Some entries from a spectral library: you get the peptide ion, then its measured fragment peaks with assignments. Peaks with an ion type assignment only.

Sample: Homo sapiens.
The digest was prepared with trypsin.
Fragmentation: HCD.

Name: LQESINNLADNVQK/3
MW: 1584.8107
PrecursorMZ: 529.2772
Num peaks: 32
129.102 4 y1-H2O
147.113 6 y1
225.123 4 b2-NH3
228.134 4 internal IN
229.094 6 internal NN
230.077 5 internal DN
242.150 16 b2
257.160 7 y2-H2O
258.144 11 y2-NH3
275.171 11 y2
301.114 7 internal ADN
342.175 4 internal INN
371.192 7 b3
374.239 5 y3
440.215 9 b4-H2O
458.224 11 b4
488.282 13 y4
543.311 4 a5
553.297 8 b5-H2O
571.306 6 b5
586.282 5 y5-NH3
603.308 37 y5
657.322 4 y6-NH3
667.340 3 b6-H2O
668.325 4 b6-NH3
674.345 100 y6
685.350 9 b6
781.382 5 b7-H2O
782.366 17 b7-NH3
787.429 9 y7
799.392 19 b7
901.474 4 y8
P(correct): 99%

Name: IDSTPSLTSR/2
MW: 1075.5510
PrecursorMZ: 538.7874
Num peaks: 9
175.120 17 y1
201.124 18 a2
229.119 25 b2
298.141 10 b3-H2O
330.690 18 y6++
660.371 100 y6
761.418 9 y7
848.452 48 y8
963.480 25 y9
P(correct): 99%